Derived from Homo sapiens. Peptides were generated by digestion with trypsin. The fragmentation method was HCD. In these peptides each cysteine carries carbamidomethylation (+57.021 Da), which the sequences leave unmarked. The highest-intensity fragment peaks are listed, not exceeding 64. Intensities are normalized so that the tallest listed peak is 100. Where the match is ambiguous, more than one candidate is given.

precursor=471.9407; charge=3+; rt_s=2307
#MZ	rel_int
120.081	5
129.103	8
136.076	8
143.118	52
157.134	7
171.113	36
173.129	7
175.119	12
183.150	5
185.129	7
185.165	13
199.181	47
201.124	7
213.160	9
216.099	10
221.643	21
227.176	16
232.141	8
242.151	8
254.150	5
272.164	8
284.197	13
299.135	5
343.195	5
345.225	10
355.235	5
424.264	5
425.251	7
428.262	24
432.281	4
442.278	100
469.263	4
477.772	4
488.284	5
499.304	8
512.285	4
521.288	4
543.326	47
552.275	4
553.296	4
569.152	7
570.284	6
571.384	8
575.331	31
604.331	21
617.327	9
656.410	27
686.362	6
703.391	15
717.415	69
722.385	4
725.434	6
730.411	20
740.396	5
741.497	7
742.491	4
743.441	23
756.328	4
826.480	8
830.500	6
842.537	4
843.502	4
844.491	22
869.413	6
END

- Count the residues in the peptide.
  The peptide has 14 residues.

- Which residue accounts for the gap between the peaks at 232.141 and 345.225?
  Gap of 113.084 observed, consistent with residue mass 113.084 for leucine or isoleucine (L/I).

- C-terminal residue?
  R, arginine.

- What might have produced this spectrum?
  - AVLASQTSLTPLGR, 0.99

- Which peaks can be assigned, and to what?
  143.118 -> a2+, 157.134 -> int(LA-CO), 171.113 -> b2+, 173.129 -> int(SL-CO), 175.119 -> y1+, 185.129 -> int(LA), 185.165 -> int(VL-CO), 201.124 -> int(SL), 213.160 -> int(VL), 216.099 -> int(SQ), 221.643 -> y4++, 232.141 -> y2+, 272.164 -> y5++, 284.197 -> b3+, 345.225 -> y3+, 355.235 -> b4+, 424.264 -> y4-H2O+, 425.251 -> y4-NH3+, 442.278 -> y4+, 477.772 -> y9-H2O++, 521.288 -> y10-H2O++, 543.326 -> y5+, 553.296 -> b6-NH3+, 656.410 -> y6+, 725.434 -> y7-H2O+, 740.396 -> b8-H2O+, 743.441 -> y7+, 826.480 -> y8-H2O+, 844.491 -> y8+

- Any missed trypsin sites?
  Missed sites: 0.